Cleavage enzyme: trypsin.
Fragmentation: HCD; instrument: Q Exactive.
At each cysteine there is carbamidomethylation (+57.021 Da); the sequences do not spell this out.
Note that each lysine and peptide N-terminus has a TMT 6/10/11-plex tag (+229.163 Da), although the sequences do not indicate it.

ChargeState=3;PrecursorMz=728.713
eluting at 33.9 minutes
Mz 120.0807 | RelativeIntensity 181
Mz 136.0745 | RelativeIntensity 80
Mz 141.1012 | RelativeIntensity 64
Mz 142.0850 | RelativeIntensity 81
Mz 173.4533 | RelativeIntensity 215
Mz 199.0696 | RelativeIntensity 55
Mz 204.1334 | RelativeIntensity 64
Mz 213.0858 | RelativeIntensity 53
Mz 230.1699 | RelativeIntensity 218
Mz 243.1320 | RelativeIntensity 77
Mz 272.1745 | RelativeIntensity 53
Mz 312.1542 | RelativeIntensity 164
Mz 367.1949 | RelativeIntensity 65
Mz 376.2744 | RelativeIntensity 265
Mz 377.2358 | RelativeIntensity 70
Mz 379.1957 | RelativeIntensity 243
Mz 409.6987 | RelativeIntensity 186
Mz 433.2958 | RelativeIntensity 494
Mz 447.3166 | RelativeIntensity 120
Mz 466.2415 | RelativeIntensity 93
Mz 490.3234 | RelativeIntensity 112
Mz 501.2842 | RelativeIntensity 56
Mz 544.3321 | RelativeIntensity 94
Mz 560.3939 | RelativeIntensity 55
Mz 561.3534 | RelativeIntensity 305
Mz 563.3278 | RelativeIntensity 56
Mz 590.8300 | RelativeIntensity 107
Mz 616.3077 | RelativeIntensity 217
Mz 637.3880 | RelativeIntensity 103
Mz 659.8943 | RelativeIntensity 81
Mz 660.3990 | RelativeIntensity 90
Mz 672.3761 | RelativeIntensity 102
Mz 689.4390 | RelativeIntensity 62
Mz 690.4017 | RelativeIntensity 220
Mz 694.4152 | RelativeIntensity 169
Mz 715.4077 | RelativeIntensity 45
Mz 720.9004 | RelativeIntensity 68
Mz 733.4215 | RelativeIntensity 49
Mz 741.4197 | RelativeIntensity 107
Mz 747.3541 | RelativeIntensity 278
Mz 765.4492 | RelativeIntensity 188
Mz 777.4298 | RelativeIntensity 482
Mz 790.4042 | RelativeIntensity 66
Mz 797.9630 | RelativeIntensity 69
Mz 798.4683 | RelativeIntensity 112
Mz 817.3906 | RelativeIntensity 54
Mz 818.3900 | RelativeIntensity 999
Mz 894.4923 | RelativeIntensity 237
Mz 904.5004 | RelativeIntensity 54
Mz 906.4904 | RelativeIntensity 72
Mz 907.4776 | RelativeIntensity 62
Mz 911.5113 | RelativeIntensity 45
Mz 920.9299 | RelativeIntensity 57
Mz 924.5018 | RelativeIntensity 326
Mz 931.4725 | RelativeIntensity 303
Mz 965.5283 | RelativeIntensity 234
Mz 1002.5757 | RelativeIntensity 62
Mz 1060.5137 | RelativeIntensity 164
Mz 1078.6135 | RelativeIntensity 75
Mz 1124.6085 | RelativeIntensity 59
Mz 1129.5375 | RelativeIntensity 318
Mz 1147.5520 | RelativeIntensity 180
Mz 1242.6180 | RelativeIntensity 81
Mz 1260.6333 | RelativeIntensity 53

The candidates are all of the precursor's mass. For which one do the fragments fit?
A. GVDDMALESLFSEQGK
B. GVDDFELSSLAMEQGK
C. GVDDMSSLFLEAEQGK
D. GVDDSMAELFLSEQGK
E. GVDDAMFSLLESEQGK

A
b and y ions that find a matching peak: 15 for A, 6 for B, 7 for C, 8 for D and 9 for E.

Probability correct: 99%
Fragment annotation:
immonium F	120.0807
tag ion	230.1699
int LE	243.1320
y1	376.2744
y2	433.2958
b3	501.2842
y3-NH3	544.3321
y3	561.3534
b4	616.3077
y4-H2O	672.3761
y4	690.4017
b5	747.3541
y5	777.4298
b6	818.3900
y6-H2O	906.4904
y6-NH3	907.4776
y6	924.5018
b7	931.4725
b8	1060.5137
y8	1124.6085
b9-H2O	1129.5375
b9	1147.5520
b10-H2O	1242.6180
b10	1260.6333